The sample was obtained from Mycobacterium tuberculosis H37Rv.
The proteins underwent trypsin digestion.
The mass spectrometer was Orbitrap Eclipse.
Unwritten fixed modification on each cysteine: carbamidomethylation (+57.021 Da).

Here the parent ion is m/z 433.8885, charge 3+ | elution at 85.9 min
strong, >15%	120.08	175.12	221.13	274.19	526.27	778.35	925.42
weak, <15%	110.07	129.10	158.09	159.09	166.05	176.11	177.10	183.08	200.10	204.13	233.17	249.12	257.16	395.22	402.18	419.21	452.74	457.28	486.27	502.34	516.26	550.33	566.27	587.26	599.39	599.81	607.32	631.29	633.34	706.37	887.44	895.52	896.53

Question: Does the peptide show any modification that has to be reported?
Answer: No, there is none to report.

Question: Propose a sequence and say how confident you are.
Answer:
  TFFDRFPDVR - 0.99

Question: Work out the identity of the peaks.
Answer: y1 (175.12), y2 (274.19), y4 (486.27), y5 (633.34), y6^2 (395.22), y7^2 (452.74), y8^2 (526.27), y9^2 (599.81), b2 (249.12), y1-NH3 (158.09), y2-NH3 (257.16), y7-NH3 (887.44), a2 (221.13), internal-FDR (419.21), internal-DRFP (516.26), internal-FFDR (566.27), immonium F (120.08)

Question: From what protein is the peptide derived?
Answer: Putative cytochrome P450 140 (cyp140, P9WPL9), residues 397 to 406.